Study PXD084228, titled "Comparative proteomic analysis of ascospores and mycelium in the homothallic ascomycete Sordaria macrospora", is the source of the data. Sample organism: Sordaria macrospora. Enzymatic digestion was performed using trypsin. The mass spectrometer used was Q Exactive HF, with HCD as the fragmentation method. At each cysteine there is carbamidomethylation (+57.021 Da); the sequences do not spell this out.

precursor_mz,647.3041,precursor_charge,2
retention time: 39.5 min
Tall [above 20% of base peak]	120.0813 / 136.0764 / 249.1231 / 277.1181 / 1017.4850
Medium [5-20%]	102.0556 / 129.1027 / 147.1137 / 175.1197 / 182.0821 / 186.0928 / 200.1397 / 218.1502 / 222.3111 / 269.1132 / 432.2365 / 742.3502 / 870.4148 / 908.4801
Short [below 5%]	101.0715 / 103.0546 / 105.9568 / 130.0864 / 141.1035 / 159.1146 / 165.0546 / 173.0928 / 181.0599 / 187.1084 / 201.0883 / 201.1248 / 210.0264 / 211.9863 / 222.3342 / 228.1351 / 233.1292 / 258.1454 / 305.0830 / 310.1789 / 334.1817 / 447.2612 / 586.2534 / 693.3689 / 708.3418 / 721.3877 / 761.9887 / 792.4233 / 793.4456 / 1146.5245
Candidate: FEFQRPYGSY (prob. 99%)
PTMs: none
Chemical formula: C62H80N14O17
Theoretical neutral mass: 1292.5826 Da
Backbone bonds with an ion: 7 of 9
Observed mass: 1292.594 Da
Order not shown by the fragments: P6-G8
Marked peaks:
imm(F): 120.0813
a2: 249.1231
imm(Y): 136.0764
y8: 1017.4850
b2: 277.1181
y1: 182.0821
y7: 870.4148
y2: 269.1132
y6: 742.3502
imm(E): 102.0556
int. FQR: 432.2365
y9: 1146.5245
imm(Q): 101.0715
b5: 708.3418
y5: 586.2534